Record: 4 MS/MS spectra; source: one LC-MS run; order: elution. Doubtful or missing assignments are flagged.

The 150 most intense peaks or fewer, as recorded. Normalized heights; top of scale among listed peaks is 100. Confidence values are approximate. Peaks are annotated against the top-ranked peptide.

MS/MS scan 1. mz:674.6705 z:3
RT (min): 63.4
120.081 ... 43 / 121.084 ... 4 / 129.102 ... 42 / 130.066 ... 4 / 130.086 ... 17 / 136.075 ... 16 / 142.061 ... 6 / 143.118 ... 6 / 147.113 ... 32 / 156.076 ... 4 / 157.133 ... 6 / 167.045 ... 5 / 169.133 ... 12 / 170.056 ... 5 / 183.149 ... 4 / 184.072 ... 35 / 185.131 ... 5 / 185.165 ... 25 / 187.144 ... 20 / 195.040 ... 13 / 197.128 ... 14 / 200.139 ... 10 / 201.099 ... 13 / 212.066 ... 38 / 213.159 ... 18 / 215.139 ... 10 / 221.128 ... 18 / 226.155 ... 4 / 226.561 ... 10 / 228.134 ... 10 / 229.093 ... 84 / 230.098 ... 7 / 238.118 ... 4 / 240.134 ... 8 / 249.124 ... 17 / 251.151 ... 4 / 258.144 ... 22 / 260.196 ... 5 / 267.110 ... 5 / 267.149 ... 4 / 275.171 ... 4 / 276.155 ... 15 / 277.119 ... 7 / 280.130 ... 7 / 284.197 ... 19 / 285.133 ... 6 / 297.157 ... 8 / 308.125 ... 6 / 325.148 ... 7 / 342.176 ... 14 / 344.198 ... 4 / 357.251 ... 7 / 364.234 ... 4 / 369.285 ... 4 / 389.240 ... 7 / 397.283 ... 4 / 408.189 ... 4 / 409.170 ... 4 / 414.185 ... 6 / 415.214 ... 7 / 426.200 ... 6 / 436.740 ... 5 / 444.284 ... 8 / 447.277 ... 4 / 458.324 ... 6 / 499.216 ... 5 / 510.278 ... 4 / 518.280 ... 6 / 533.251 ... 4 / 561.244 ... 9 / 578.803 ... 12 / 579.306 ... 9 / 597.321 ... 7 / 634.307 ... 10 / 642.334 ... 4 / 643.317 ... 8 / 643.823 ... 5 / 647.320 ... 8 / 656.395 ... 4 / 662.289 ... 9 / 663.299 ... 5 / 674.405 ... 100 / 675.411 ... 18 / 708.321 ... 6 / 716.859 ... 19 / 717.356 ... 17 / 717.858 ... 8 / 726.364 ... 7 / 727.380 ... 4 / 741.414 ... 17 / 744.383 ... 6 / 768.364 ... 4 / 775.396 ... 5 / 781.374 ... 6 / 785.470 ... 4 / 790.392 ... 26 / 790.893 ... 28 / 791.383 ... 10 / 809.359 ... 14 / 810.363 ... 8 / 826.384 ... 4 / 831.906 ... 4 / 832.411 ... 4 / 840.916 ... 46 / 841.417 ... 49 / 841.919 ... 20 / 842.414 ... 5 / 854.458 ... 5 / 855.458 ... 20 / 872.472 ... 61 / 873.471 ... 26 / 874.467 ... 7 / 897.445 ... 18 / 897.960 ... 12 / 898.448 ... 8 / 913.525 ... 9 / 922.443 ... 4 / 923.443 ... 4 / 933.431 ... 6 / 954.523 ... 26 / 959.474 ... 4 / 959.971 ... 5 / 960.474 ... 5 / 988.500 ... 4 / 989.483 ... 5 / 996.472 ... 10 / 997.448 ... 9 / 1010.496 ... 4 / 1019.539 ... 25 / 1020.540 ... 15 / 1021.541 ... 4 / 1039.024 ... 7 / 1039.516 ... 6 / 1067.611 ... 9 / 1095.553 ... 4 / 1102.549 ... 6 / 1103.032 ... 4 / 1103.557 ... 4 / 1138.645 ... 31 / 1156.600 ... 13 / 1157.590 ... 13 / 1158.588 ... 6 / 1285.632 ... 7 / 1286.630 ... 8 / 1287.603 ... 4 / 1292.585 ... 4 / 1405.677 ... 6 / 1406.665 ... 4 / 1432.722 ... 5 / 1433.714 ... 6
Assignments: [(120.081, "immonium F"), (121.084, "immonium F isotope"), (129.102, "y1-H2O+"), (130.066, "y2-NH3++"), (130.086, "y1-NH3+"), (147.113, "y1+"), (187.144, "internal-IT-CO"), (197.128, "internal-IT-H2O"), (200.139, "internal-NI-CO"), (201.099, "a2+"), (212.066, "b2-NH3+"), (215.139, "internal-IT"), (221.128, "internal-TF-CO"), (226.155, "internal-PK"), (228.134, "internal-NI"), (229.093, "b2+"), (230.098, "b2+ isotope"), (249.124, "internal-TF"), (258.144, "y2-H2O+"), (267.110, "internal-EH"), (276.155, "y2+"), (277.119, "internal-FE"), (285.133, "internal-HF"), (325.148, "b3-NH3+"), (342.176, "b3+"), (389.240, "y3+"), (426.200, "b4-NH3+"), (436.740, "y7++"), (510.278, "y8++"), (518.280, "y4+"), (561.244, "internal-FFEH"), (578.803, "y9++"), (579.306, "y9++ isotope"), (597.321, "internal-PKEEI"), (647.320, "y5+"), (716.859, "y11++"), (717.356, "y11++ isotope"), (717.858, "y11++ 2nd isotope"), (726.364, "internal-PKEEIE"), (790.392, "y12++"), (790.893, "y12++ isotope"), (831.906, "y13-H2O++"), (832.411, "y13-H2O++ isotope"), (840.916, "y13++"), (841.417, "y13++ isotope"), (841.919, "y13++ 2nd isotope"), (842.414, "y13++ 3rd isotope"), (854.458, "y7-H2O+"), (872.472, "y7+"), (873.471, "y7+ isotope"), (874.467, "y7+ 2nd isotope"), (1019.539, "y8+"), (1020.540, "y8+ isotope"), (1021.541, "y8+ 2nd isotope"), (1156.600, "y9+"), (1285.632, "y10+"), (1286.630, "y10+ isotope"), (1432.722, "y11+"), (1433.714, "y11+ isotope")]
Interpretation: NNITFFEHFPKEEIEK - 0.99

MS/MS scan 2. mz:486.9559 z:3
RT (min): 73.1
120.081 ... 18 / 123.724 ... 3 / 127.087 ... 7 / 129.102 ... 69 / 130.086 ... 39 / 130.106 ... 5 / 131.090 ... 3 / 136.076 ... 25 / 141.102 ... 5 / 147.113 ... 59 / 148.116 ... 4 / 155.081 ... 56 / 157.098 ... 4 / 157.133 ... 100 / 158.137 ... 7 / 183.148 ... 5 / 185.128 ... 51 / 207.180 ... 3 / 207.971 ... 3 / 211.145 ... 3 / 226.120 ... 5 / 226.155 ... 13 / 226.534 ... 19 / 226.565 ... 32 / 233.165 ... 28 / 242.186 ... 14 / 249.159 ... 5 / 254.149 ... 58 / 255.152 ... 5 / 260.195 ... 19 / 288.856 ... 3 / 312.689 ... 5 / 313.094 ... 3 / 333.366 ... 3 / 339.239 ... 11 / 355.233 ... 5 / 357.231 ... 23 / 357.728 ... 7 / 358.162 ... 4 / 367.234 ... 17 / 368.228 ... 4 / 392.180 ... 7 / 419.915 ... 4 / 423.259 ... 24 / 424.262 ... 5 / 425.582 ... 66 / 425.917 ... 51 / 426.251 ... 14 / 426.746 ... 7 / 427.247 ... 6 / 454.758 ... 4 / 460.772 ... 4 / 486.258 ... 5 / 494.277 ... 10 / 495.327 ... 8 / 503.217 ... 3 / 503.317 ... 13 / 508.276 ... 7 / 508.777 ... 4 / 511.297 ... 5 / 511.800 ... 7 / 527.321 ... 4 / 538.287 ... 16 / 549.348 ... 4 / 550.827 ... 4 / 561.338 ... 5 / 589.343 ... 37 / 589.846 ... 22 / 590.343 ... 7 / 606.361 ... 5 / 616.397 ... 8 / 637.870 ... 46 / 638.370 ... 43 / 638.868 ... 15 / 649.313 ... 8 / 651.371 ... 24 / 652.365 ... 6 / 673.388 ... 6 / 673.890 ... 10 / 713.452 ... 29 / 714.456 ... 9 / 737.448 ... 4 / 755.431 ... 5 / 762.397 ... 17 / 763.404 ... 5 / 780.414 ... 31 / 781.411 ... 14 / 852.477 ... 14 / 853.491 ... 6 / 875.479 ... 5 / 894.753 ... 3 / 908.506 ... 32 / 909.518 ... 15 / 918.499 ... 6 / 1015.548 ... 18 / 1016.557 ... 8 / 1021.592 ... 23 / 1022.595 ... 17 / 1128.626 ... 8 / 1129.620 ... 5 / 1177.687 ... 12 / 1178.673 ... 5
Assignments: [(127.087, "internal-PG-CO"), (129.102, "y1-H2O+"), (130.086, "y1-NH3+"), (130.106, "y1-H2O+ isotope"), (131.090, "y1-NH3+ isotope"), (136.076, "immonium Y"), (147.113, "y1+"), (148.116, "y1+ isotope"), (155.081, "internal-PG"), (157.098, "internal-GV"), (157.133, "a2+"), (158.137, "a2+ isotope"), (185.128, "b2+"), (226.120, "internal-APG"), (242.186, "y2-H2O+"), (254.149, "internal-PGV"), (255.152, "internal-PGV isotope"), (260.195, "y2+"), (358.162, "internal-ELD"), (367.234, "internal-PGVL"), (392.180, "internal-LDY"), (423.259, "y3+"), (424.262, "y3+ isotope"), (425.582, "y11+++"), (425.917, "y11+++ isotope"), (426.251, "y11+++ 2nd isotope"), (454.758, "y7++"), (486.258, "internal-KELD"), (495.327, "internal-PGVLK"), (511.297, "y8++"), (538.287, "y4+"), (589.343, "y10++"), (589.846, "y10++ isotope"), (590.343, "y10++ 2nd isotope"), (637.870, "y11++"), (638.370, "y11++ isotope"), (638.868, "y11++ 2nd isotope"), (651.371, "y5+"), (673.388, "y12++"), (673.890, "y12++ isotope"), (762.397, "y6-H2O+"), (763.404, "y6-H2O+ isotope"), (780.414, "y6+"), (781.411, "y6+ isotope"), (908.506, "y7+"), (1021.592, "y8+"), (1022.595, "y8+ isotope"), (1177.687, "y10+")]
Interpretation: LAPGVLKELDYLK - 0.99

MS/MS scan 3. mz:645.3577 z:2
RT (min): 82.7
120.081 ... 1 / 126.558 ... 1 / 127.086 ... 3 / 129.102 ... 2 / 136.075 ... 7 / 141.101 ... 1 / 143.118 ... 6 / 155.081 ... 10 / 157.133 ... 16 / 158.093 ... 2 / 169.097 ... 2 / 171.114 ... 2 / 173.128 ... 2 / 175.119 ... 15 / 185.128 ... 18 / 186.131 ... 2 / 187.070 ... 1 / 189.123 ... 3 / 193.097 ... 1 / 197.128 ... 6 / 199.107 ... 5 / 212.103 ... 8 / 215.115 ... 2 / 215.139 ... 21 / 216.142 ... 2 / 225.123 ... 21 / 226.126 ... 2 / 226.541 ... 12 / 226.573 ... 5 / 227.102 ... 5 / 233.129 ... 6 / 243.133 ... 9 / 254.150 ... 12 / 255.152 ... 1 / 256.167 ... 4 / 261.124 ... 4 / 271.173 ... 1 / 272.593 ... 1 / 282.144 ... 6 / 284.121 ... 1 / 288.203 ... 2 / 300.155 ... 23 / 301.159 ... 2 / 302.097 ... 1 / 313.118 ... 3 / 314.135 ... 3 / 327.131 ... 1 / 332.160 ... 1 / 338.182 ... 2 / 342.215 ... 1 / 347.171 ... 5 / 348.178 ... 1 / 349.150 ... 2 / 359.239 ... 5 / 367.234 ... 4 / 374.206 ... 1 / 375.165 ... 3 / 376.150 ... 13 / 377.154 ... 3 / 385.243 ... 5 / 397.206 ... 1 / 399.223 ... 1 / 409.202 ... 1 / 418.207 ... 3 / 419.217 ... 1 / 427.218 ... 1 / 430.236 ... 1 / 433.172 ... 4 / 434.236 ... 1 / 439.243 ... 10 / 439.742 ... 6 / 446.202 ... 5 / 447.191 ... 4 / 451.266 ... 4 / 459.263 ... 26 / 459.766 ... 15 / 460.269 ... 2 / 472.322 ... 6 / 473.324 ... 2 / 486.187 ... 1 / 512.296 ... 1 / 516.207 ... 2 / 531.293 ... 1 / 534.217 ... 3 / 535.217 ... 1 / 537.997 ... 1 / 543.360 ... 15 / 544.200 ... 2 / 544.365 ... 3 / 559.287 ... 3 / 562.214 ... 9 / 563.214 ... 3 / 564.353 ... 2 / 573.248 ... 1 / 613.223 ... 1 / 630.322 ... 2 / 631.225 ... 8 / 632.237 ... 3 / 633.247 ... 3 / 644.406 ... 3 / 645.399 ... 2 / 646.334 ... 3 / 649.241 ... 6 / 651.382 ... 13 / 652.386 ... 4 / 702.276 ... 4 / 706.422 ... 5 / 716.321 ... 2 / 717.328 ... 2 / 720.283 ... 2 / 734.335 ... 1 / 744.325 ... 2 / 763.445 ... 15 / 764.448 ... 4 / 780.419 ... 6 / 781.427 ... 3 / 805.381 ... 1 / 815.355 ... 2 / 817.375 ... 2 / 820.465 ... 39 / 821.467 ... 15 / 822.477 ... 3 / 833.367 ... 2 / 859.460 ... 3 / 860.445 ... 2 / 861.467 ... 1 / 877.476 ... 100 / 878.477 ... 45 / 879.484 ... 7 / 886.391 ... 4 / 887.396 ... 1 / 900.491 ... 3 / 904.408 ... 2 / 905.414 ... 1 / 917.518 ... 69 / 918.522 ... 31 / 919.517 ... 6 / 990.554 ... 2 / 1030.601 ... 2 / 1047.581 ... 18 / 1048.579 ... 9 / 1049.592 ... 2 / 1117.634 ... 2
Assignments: [(136.075, "immonium Y"), (158.093, "y1-NH3+"), (175.119, "y1+"), (215.139, "a2+"), (216.142, "a2+ isotope"), (225.123, "b2-H2O+"), (226.126, "b2-H2O+ isotope"), (243.133, "b2+"), (282.144, "b3-H2O+"), (300.155, "b3+"), (301.159, "b3+ isotope"), (314.135, "internal-PES"), (338.182, "y2+"), (397.206, "internal-GLPE"), (427.218, "internal-LPES"), (430.236, "y7-H2O++"), (434.236, "y3-NH3+"), (439.243, "y7++"), (439.742, "y7++ isotope"), (451.266, "y3+"), (564.353, "y4+"), (651.382, "y5+"), (652.386, "y5+ isotope"), (780.419, "y6+"), (781.427, "y6+ isotope"), (859.460, "y7-H2O+"), (860.445, "y7-NH3+"), (877.476, "y7+"), (878.477, "y7+ isotope"), (879.484, "y7+ 2nd isotope"), (990.554, "y8+"), (1047.581, "y9+"), (1048.579, "y9+ isotope")]
Interpretation: ELGLPESILYR - 0.50 / ELGLPESIIYR - 0.50

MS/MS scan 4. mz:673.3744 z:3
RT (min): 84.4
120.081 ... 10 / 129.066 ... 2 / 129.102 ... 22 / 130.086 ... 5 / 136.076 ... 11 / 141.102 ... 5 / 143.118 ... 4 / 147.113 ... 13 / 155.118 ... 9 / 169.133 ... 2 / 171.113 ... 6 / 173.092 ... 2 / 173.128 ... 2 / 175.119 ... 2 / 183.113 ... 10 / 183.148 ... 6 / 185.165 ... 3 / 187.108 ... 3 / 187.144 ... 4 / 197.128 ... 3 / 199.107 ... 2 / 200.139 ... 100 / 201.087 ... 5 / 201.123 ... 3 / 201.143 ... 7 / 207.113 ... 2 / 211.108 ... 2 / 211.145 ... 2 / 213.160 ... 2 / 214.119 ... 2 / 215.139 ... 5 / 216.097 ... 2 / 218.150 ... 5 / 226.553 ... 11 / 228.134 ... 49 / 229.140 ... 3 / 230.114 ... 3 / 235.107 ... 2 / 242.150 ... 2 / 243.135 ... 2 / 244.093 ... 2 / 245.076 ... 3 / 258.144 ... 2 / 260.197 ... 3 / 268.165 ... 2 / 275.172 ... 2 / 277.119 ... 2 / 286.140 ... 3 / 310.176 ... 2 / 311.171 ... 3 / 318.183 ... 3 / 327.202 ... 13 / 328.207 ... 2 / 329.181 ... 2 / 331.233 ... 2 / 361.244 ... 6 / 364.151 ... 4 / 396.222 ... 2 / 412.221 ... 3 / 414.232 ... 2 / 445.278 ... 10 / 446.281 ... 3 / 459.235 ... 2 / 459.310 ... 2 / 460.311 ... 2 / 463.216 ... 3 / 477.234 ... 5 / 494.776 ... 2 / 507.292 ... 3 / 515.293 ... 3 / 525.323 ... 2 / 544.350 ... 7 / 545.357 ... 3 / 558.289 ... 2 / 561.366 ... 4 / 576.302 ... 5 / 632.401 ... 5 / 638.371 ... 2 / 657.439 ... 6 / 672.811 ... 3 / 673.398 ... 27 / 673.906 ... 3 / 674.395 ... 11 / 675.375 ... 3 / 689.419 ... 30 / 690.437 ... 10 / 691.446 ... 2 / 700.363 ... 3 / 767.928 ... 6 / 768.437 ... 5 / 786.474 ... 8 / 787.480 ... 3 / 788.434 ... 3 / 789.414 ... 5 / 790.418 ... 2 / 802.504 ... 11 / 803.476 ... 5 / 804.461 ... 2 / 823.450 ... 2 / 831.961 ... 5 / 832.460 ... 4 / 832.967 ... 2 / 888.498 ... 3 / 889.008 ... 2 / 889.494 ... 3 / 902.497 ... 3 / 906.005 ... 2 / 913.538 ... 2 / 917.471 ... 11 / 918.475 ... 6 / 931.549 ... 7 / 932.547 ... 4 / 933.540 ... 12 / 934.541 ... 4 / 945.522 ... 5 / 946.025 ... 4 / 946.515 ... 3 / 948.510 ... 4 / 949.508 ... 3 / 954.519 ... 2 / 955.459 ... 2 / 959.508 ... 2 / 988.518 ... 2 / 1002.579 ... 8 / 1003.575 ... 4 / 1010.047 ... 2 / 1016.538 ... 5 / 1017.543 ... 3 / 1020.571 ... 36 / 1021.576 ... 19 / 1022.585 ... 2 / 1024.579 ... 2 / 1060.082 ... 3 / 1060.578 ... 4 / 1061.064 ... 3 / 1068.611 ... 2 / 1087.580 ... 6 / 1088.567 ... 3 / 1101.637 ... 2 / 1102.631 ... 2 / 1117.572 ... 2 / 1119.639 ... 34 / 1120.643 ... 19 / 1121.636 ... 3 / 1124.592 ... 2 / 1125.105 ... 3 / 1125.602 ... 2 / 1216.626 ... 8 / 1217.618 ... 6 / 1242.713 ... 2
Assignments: [(120.081, "immonium F"), (129.102, "y1-H2O+"), (130.086, "y1-NH3+"), (147.113, "y1+"), (211.145, "b2-NH3+"), (230.114, "internal-GAT"), (242.150, "internal-IGA"), (260.197, "y2+"), (268.165, "b3-NH3+"), (318.183, "internal-GFL"), (329.181, "internal-GATV"), (361.244, "y3+"), (459.235, "b8++"), (460.311, "y4+"), (561.366, "y5+"), (632.401, "y6+"), (689.419, "y7+"), (788.434, "b7+"), (802.504, "y8+"), (913.538, "y9-H2O+"), (917.471, "b8+"), (918.475, "b8+ isotope"), (931.549, "y9+"), (932.547, "y9+ isotope"), (1002.579, "y10+"), (1003.575, "y10+ isotope"), (1016.538, "b9+"), (1017.543, "b9+ isotope"), (1087.580, "b10+"), (1101.637, "y11+"), (1102.631, "y11+ isotope"), (1216.626, "b11+")]
Interpretation: VKGFLQDEVAEIGATVTIK - 0.99
Apparently also in the isolation window: NIVSFEIVNIAK (2+, m/z 673.89): y2+ 218.150, b2+ 228.134, b3+ 327.202, y3+ 331.233, b4+ 414.232, y4+ 445.278, y5+ 544.350, y7+ 786.474, b8+ 902.497, y8+ 933.540, y9+ 1020.571, y10+ 1119.639

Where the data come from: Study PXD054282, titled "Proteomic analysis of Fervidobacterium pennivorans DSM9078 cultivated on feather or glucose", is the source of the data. Taxonomy: Fervidobacterium pennivorans DSM 9078. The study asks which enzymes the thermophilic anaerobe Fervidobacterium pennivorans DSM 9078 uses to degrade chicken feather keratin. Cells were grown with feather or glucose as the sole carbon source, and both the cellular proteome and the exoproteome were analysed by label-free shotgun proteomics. Proteins were extracted by bead-beating, briefly run into SDS-PAGE as a single band, alkylated and digested with trypsin. Peptides were analysed on an Orbitrap Exploris 480 in data-dependent mode and quantified by spectral counting. Conditions of this sample: strain: DSM 9078; genome: CP003260. Digestion protease: trypsin. Data were collected on Orbitrap Exploris 480.